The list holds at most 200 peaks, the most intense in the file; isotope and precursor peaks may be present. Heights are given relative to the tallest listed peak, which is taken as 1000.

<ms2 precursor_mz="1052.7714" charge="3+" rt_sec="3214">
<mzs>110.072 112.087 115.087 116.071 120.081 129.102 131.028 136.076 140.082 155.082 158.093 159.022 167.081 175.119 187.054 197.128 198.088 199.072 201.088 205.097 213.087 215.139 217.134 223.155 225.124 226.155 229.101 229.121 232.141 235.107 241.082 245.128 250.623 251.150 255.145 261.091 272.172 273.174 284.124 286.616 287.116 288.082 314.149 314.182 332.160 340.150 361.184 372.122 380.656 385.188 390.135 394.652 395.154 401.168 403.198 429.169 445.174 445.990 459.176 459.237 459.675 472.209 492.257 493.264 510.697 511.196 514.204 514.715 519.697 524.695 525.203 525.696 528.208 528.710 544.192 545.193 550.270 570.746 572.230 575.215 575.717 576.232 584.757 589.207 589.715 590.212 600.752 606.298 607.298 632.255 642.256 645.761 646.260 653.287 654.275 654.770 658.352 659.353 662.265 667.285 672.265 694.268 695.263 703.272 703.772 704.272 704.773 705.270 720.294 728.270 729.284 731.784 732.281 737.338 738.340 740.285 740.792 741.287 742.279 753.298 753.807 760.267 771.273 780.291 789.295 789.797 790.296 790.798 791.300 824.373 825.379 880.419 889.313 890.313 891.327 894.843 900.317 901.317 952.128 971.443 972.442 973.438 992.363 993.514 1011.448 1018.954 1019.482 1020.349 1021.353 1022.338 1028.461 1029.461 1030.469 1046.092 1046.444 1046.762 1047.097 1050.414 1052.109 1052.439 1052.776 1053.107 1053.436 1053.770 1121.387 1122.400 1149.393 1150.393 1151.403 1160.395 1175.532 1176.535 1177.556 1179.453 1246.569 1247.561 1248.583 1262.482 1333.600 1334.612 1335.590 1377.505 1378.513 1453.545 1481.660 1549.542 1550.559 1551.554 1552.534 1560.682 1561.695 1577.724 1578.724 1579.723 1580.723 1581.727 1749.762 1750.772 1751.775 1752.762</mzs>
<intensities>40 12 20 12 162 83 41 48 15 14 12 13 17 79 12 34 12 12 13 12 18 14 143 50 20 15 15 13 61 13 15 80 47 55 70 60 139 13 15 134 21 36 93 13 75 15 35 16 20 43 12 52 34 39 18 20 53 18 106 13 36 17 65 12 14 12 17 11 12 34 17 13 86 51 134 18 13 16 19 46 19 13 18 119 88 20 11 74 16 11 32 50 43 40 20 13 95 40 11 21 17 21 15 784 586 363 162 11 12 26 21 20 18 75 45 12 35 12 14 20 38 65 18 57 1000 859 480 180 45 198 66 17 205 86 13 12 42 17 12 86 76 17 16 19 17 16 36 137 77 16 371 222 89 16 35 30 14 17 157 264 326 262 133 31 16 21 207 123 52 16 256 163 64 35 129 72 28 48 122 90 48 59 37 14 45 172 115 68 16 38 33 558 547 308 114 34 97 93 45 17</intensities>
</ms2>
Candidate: MGGGRDSEEMEIDGDPFSAFGFSMNGYPR (prob. 0.99)
PTMs: none
Elemental formula: C134H194N36O47S3
Intensity explained: 35%
Cleavages seen: 13 of 28
Protein: DnaJ homolog subfamily B member 4 (DNAJB4, Q9UDY4)
Position in protein: 116-144
Observed mass: 3155.292 Da
Stretches of unproven order: M1-D13, G14-D15, P16-F17, G26-Y27
Fragment matches:
mz,ion
112.087,R-NH3 immonium
120.081,F immonium
136.076,Y immonium
158.093,y1-NH3
175.119,y1
255.145,y2-NH3
272.172,y2
273.174,y2 isotope
288.082,int DGD
314.149,int PFS-H2O
332.160,int PFS
372.122,int EEM-H2O
390.135,int EEM
401.168,int IDGD
403.198,int PFSA
492.257,y4
493.264,y4 isotope
550.270,int PFSAF
606.298,y5
607.298,y5 isotope
737.338,y6
738.340,y6 isotope
824.373,y7
825.379,y7 isotope
971.443,y8
972.442,y8 isotope
973.438,y8 2nd isotope
1028.461,y9
1029.461,y9 isotope
1030.469,y9 2nd isotope
1052.776,prec+++
1053.107,prec+++ isotope
1053.436,prec+++ 2nd isotope
1053.770,prec+++ 3rd isotope
1175.532,y10
1176.535,y10 isotope
1246.569,y11
1333.600,y12
1334.612,y12 isotope
1560.682,y14-NH3
1561.695,y14-NH3 isotope
1577.724,y14
1578.724,y14 isotope
1579.723,y14 2nd isotope
1580.723,y14 3rd isotope
1749.762,y16
1750.772,y16 isotope
1751.775,y16 2nd isotope

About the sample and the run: The sample was obtained from Homo sapiens. Digestion of the proteins employed trypsin. Peptide fragmentation: HCD.